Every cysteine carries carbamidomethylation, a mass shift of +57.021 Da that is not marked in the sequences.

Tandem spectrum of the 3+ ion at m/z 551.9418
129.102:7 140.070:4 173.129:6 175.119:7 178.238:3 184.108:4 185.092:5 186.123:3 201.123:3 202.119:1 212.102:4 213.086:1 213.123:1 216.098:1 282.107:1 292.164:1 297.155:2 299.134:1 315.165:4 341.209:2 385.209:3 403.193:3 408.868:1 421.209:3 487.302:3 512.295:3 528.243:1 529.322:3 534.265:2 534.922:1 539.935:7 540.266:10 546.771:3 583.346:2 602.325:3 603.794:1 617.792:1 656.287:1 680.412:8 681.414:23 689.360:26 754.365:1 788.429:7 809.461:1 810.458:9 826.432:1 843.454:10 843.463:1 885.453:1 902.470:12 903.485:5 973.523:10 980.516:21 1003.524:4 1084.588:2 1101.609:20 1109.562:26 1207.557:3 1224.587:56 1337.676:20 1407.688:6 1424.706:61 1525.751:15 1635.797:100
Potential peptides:
* QTSIDEHGWAPTRR (prob. 0.99)
Molecular formula: C70H108N24O23
Precursor mass error: +1.0 ppm
Intensity explained: 45%
Cleavages seen: 9 of 13
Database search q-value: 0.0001
Measured neutral mass: 1652.804 Da
Marked peaks: 173.129 = internal SI-CO, 175.119 = y1, 201.123 = internal SI, 202.119 = a2, 212.102 = b2-H2O, 213.086 = b2-NH3, 299.134 = b3-H2O, 385.209 = y6-NH3^2, 512.295 = y4-NH3, 529.322 = y4, 546.771 = y9-NH3^2, 603.794 = y10-H2O^2, 656.287 = b6-H2O, 826.432 = y7-NH3, 843.454 = y7, 980.516 = y8, 1109.562 = y9, 1207.557 = y10-NH3, 1224.587 = y10, 1337.676 = y11, 1407.688 = y12-NH3, 1424.706 = y12, 1525.751 = y13

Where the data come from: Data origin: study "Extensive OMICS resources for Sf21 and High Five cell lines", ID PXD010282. The study covers Spodoptera frugiperda and Trichoplusia ni. Conditions of this sample: strain: High Five; material: cells; extract: tryptic peptides, high pH reversed-phase prefractionated; method: MaxQuant Andromeda peak list, HCD FTMS. Proteolysis was carried out with trypsin. Fragments with a clear isotope pattern were recalculated as singly charged ions.